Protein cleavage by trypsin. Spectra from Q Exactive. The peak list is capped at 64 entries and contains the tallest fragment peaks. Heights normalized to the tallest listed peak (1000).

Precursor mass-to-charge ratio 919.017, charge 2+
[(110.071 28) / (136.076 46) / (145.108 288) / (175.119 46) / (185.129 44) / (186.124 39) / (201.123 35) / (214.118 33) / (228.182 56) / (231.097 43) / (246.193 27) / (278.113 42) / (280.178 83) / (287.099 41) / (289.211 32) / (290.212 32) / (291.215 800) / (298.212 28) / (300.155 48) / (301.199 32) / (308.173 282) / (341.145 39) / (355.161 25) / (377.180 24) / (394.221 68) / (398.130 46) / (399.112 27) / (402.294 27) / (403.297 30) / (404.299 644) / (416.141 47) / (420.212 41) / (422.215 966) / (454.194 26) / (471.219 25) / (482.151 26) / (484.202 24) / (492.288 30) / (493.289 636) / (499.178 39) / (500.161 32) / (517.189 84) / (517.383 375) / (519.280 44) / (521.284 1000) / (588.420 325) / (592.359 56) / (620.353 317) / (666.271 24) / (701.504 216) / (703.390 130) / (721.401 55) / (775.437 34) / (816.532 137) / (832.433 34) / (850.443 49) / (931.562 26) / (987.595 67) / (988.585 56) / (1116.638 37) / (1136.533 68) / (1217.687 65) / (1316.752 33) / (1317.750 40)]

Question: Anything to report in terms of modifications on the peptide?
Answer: Yes. The peptide carries the following: an iTRAQ 4-plex tag on the N-terminus and an iTRAQ 4-plex tag on K14.

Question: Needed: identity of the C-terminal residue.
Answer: Lysine, K.

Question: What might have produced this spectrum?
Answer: (itraq4)-YNVVTEGNDIALLK(itraq4)
Match confidence: 99%

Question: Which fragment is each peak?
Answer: 136.076 [immonium Y], 145.108 [tag ion], 185.129 [int IA], 186.124 [int NV-CO], 201.123 [int VT], 214.118 [int NV], 231.097 [int TE], 280.178 [a(1)], 287.099 [int GND], 291.215 [y(1)], 298.212 [int IAL], 300.155 [int DIA], 308.173 [b(1)], 394.221 [a(2)], 404.299 [y(2)], 416.141 [int EGND], 422.215 [b(2)], 493.289 [a(3)], 517.383 [y(3)], 521.284 [b(3)], 588.420 [y(4)], 592.359 [a(4)], 620.353 [b(4)], 701.504 [y(5)], 703.390 [b(5)-H2O], 721.401 [b(5)], 816.532 [y(6)], 832.433 [b(6)-H2O], 850.443 [b(6)], 987.595 [y(8)], 1116.638 [y(9)], 1136.533 [b(9)], 1217.687 [y(10)], 1316.752 [y(11)], 1317.750 [y(11)+i]